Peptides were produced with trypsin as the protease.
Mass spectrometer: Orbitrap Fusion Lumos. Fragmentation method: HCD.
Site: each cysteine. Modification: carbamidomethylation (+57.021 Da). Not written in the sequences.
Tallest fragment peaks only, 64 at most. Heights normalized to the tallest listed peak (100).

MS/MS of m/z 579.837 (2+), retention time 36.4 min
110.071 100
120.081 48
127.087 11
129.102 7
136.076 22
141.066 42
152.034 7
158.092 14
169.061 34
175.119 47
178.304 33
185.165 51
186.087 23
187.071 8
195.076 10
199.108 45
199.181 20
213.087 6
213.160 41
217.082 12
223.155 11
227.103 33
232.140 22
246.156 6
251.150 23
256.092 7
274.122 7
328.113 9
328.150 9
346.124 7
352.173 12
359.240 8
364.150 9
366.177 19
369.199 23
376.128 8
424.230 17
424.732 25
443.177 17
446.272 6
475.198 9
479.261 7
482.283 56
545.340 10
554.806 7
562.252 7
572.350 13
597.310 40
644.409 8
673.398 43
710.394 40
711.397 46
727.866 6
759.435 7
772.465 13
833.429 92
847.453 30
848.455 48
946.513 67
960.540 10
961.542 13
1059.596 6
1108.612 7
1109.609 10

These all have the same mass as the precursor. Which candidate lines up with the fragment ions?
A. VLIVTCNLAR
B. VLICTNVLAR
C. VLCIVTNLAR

(B)
How many b and y ions match? 7 for A, 9 for B and 7 for C.

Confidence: high
Interpreted peaks:
y1-NH3	158.092
y1	175.119
a2	185.165
b2	213.160
y2	246.156
y3	359.240
CTN internal	376.128
CTNV internal	475.198
y5	572.350
y6	673.398
y7	833.429
y8	946.513
y9	1059.596
Likely interfering peptide: ANPETDFLHLDIHGR, charge 3, m/z 578.96; its peaks: b2 186.087, y2 232.140, y3 369.199, y4 482.283, y5 597.310, y6 710.394, y7 847.453, y8 960.540